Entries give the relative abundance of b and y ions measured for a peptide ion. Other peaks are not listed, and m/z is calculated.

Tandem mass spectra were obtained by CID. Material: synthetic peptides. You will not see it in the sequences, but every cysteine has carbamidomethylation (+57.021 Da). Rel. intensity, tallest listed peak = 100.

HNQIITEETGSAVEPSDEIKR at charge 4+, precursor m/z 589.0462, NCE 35
175.119 Th / 0.8 = y1
220.794 Th / 0.3 = y5+++
247.130 Th / 4.7 = b4++
252.109 Th / 2.1 = b2
273.174 Th / 0.2 = y4++
303.214 Th / 0.4 = y2
303.672 Th / 9.6 = b5++
325.170 Th / 2.2 = y8+++
330.687 Th / 1.4 = y5++
354.195 Th / 14.3 = b6++
358.193 Th / 0.4 = y9+++
374.203 Th / 1.2 = y6++
380.168 Th / 4.7 = b3
381.872 Th / 0.8 = y10+++
416.298 Th / 2.2 = y3
418.717 Th / 7.5 = b7++
422.730 Th / 6.6 = y7++
463.572 Th / 9.1 = y13+++
483.238 Th / 19.6 = b8++
487.251 Th / 8.9 = y8++
493.252 Th / 32.6 = b4
506.586 Th / 4.3 = y14+++
533.762 Th / 65.0 = b9++
536.785 Th / 62.4 = y9++
545.341 Th / 9.5 = y4
549.600 Th / 8.5 = y15+++
562.273 Th / 8.0 = b10++
572.304 Th / 33.5 = y10++
583.283 Th / 13.8 = y16+++
605.789 Th / 5.5 = b11++
606.336 Th / 40.5 = b5
615.820 Th / 29.9 = y11++
641.307 Th / 14.0 = b12++
644.331 Th / 100.0 = y12++
658.672 Th / 2.5 = y18+++
660.367 Th / 2.9 = y5
690.841 Th / 8.3 = b13++
694.854 Th / 52.2 = y13++
701.359 Th / 1.6 = y19+++
707.383 Th / 12.6 = b6
739.373 Th / 1.5 = y20+++
747.400 Th / 1.7 = y6
755.363 Th / 3.3 = b14++
759.376 Th / 37.2 = y14++
803.889 Th / 1.0 = b15++
823.897 Th / 12.2 = y15++
836.426 Th / 7.6 = b7
844.452 Th / 2.5 = y7
874.421 Th / 33.2 = y16++
930.963 Th / 1.6 = y17++
965.469 Th / 5.2 = b8
973.495 Th / 0.7 = y8
987.505 Th / 0.3 = y18++
1025.982 Th / 0.1 = b19++
1051.534 Th / 0.1 = y19++
1072.563 Th / 0.1 = y9
1123.538 Th / 0.1 = b10
1210.570 Th / 0.3 = b11

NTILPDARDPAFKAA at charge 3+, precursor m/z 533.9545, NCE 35
161.092 Th / 3.8 = y2
216.098 Th / 100.0 = b2
254.150 Th / 0.3 = y5++
289.187 Th / 4.5 = y3
302.676 Th / 7.6 = y6++
329.182 Th / 95.5 = b3
360.190 Th / 2.1 = y7++
436.255 Th / 4.7 = y4
438.240 Th / 4.7 = y8++
441.246 Th / 4.8 = b8++
442.266 Th / 84.7 = b4
498.759 Th / 61.5 = b9++
507.293 Th / 5.7 = y5
531.272 Th / 0.2 = y10++
539.319 Th / 2.5 = b5
547.285 Th / 5.9 = b10++
582.804 Th / 3.8 = b11++
604.345 Th / 67.3 = y6
654.346 Th / 23.6 = b6
656.338 Th / 7.9 = b12++
719.372 Th / 7.7 = y7
720.386 Th / 7.5 = b13++
725.383 Th / 2.7 = b7
743.407 Th / 21.2 = y14++
755.904 Th / 18.6 = b14++
875.473 Th / 0.2 = y8
881.484 Th / 1.2 = b8
946.510 Th / 2.1 = y9
996.511 Th / 1.4 = b9
1061.537 Th / 0.2 = y10
1158.590 Th / 0.8 = y11
1164.601 Th / 0.1 = b11
1271.674 Th / 0.1 = y12
1311.669 Th / 0.6 = b12

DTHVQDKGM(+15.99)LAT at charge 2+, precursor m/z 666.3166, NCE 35
191.103 Th / 0.1 = y2
217.082 Th / 0.7 = b2
304.187 Th / 0.7 = y3
354.141 Th / 7.6 = b3
376.186 Th / 0.2 = y7++
440.216 Th / 0.4 = y8++
441.209 Th / 0.7 = b8++
451.222 Th / 0.8 = y4
453.209 Th / 16.1 = b4
508.244 Th / 1.4 = y5
514.727 Th / 7.1 = b9++
558.279 Th / 22.2 = y10++
571.269 Th / 28.7 = b10++
581.268 Th / 14.9 = b5
606.788 Th / 100.0 = b11++
608.803 Th / 52.5 = y11++
636.339 Th / 5.7 = y6
696.295 Th / 9.7 = b6
751.365 Th / 6.7 = y7
824.390 Th / 4.4 = b7
879.424 Th / 14.0 = y8
881.411 Th / 1.1 = b8
978.492 Th / 8.3 = y9
1028.447 Th / 4.2 = b9
1115.551 Th / 0.4 = y10
1141.531 Th / 0.9 = b10
1212.568 Th / 0.7 = b11

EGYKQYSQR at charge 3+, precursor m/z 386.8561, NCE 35
152.092 Th / 1.5 = y2++
175.119 Th / 19.1 = y1
187.071 Th / 2.1 = b2
195.608 Th / 17.9 = y3++
277.140 Th / 33.4 = y4++
303.178 Th / 67.8 = y2
341.169 Th / 22.7 = y5++
350.135 Th / 0.9 = b3
385.179 Th / 0.1 = b6++
390.210 Th / 100.0 = y3
405.217 Th / 47.6 = y6++
428.695 Th / 1.1 = b7++
478.230 Th / 4.9 = b4
486.749 Th / 10.0 = y7++
492.725 Th / 1.5 = b8++
515.259 Th / 8.8 = y8++
553.273 Th / 47.1 = y4
606.288 Th / 0.3 = b5
681.331 Th / 0.5 = y5
769.352 Th / 0.4 = b6
809.426 Th / 0.1 = y6

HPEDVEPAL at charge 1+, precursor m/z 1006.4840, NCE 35
300.192 Th / 21.8 = y3
364.162 Th / 1.1 = b3
429.234 Th / 1.5 = y4
479.188 Th / 8.0 = b4
528.303 Th / 0.5 = y5
578.257 Th / 13.8 = b5
643.330 Th / 3.4 = y6
707.299 Th / 100.0 = b6
772.372 Th / 23.5 = y7
804.352 Th / 3.8 = b7
869.425 Th / 55.1 = y8
875.389 Th / 24.1 = b8

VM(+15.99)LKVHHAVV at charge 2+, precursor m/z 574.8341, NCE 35
217.155 Th / 1.7 = y2
247.111 Th / 5.2 = b2
281.658 Th / 0.9 = y5++
288.192 Th / 10.5 = y3
294.183 Th / 0.4 = b5++
331.193 Th / 0.2 = y6++
360.195 Th / 3.1 = b3
395.240 Th / 0.6 = y7++
425.251 Th / 5.8 = y4
431.242 Th / 7.2 = b7++
466.760 Th / 49.2 = b8++
488.290 Th / 1.0 = b4
516.295 Th / 100.0 = b9++
525.300 Th / 9.6 = y9++
562.310 Th / 3.0 = y5
587.359 Th / 1.9 = b5
661.378 Th / 3.0 = y6
724.417 Th / 8.5 = b6
789.473 Th / 2.8 = y7
861.476 Th / 4.3 = b7
902.557 Th / 5.5 = y8
932.513 Th / 2.2 = b8
1031.582 Th / 0.3 = b9
1049.592 Th / 0.1 = y9

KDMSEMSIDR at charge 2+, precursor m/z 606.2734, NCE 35
175.119 Th / 6.7 = y1
244.129 Th / 7.6 = b2
290.146 Th / 3.3 = y2
296.126 Th / 0.2 = b5++
375.170 Th / 6.4 = b3
403.230 Th / 4.3 = y3
419.192 Th / 0.4 = y7++
461.704 Th / 0.6 = b8++
462.202 Th / 2.8 = b4
490.262 Th / 21.0 = y4
519.218 Th / 0.9 = b9++
542.226 Th / 1.8 = y9++
591.244 Th / 10.5 = b5
621.302 Th / 36.1 = y5
722.285 Th / 7.0 = b6
750.345 Th / 18.0 = y6
809.317 Th / 2.9 = b7
837.377 Th / 45.1 = y7
922.401 Th / 5.5 = b8
968.418 Th / 59.4 = y8
1037.428 Th / 29.4 = b9
1083.445 Th / 100.0 = y9

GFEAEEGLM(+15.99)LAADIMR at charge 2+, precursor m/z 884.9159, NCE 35
306.159 Th / 14.2 = y2
334.140 Th / 2.7 = b3
405.177 Th / 4.2 = b4
419.243 Th / 19.4 = y3
534.219 Th / 72.5 = b5
534.270 Th / 72.5 = y4
605.308 Th / 100.0 = y5
618.310 Th / 1.6 = y11++
663.262 Th / 16.5 = b6
676.345 Th / 62.6 = y6
682.831 Th / 6.2 = y12++
718.350 Th / 9.5 = y13++
720.284 Th / 8.7 = b7
782.871 Th / 9.5 = y14++
789.429 Th / 33.7 = y7
833.368 Th / 26.9 = b8
856.405 Th / 2.5 = y15++
936.464 Th / 39.6 = y8
980.403 Th / 24.1 = b9
1049.548 Th / 16.3 = y9
1093.487 Th / 37.6 = b10
1106.570 Th / 54.6 = y10
1164.524 Th / 68.4 = b11
1235.561 Th / 84.5 = b12
1235.612 Th / 84.5 = y11
1350.588 Th / 21.6 = b13
1364.655 Th / 12.8 = y12
1435.692 Th / 6.9 = y13
1463.672 Th / 25.3 = b14
1594.713 Th / 16.1 = b15

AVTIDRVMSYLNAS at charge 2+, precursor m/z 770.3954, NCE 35
272.160 Th / 0.4 = b3
291.130 Th / 3.0 = y3
378.224 Th / 0.1 = b7++
385.245 Th / 0.4 = b4
404.214 Th / 5.6 = y4
487.260 Th / 0.3 = b9++
500.271 Th / 0.6 = b5
567.277 Th / 6.3 = y5
568.792 Th / 3.9 = b10++
578.277 Th / 0.3 = y10++
625.334 Th / 6.9 = b11++
634.819 Th / 0.9 = y11++
654.309 Th / 12.2 = y6
656.373 Th / 2.9 = b6
682.356 Th / 22.8 = b12++
685.343 Th / 1.7 = y12++
717.874 Th / 100.0 = b13++
734.877 Th / 0.3 = y13++
755.441 Th / 9.0 = b7
785.350 Th / 2.3 = y7
884.418 Th / 0.9 = y8
886.482 Th / 32.9 = b8
973.514 Th / 12.9 = b9
1040.519 Th / 0.7 = y9
1136.577 Th / 23.6 = b10
1155.546 Th / 1.1 = y10
1249.661 Th / 17.3 = b11
1268.630 Th / 0.4 = y11
1363.704 Th / 1.5 = b12
1369.678 Th / 0.5 = y12
1468.746 Th / 0.1 = y13

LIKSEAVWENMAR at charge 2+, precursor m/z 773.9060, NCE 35
227.175 Th / 0.8 = b2
246.156 Th / 1.8 = y2
355.270 Th / 2.4 = b3
371.229 Th / 2.9 = b7++
377.197 Th / 2.0 = y3
403.684 Th / 1.4 = y6++
442.302 Th / 3.9 = b4
453.219 Th / 1.3 = y7++
464.269 Th / 0.9 = b8++
491.239 Th / 12.7 = y4
553.258 Th / 4.5 = y9++
571.345 Th / 7.3 = b5
620.282 Th / 14.1 = y5
642.382 Th / 12.2 = b6
651.332 Th / 3.0 = b11++
660.822 Th / 100.0 = y11++
717.364 Th / 12.2 = y12++
741.451 Th / 37.1 = b7
806.361 Th / 49.1 = y6
905.430 Th / 21.7 = y7
927.530 Th / 7.6 = b8
976.467 Th / 26.6 = y8
1056.572 Th / 7.7 = b9
1105.510 Th / 14.8 = y9
1170.615 Th / 2.0 = b10
1192.542 Th / 41.5 = y10
1301.656 Th / 1.8 = b11
1320.636 Th / 7.5 = y11
1372.693 Th / 4.4 = b12

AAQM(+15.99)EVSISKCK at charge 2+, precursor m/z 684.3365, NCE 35
271.140 Th / 11.9 = b3
307.143 Th / 36.5 = y2
411.231 Th / 2.2 = y7++
418.175 Th / 9.9 = b4
435.238 Th / 16.1 = y3
522.270 Th / 72.8 = y4
531.268 Th / 5.0 = b10++
547.218 Th / 15.2 = b5
549.270 Th / 15.9 = y9++
611.284 Th / 9.4 = b11++
613.299 Th / 39.2 = y10++
635.354 Th / 33.5 = y5
646.286 Th / 25.0 = b6
648.818 Th / 21.1 = y11++
722.387 Th / 100.0 = y6
733.319 Th / 7.7 = b7
821.455 Th / 54.5 = y7
846.403 Th / 7.6 = b8
933.435 Th / 8.8 = b9
950.498 Th / 42.1 = y8
1061.530 Th / 5.7 = b10
1097.533 Th / 31.9 = y9
1221.560 Th / 12.3 = b11
1225.592 Th / 2.1 = y10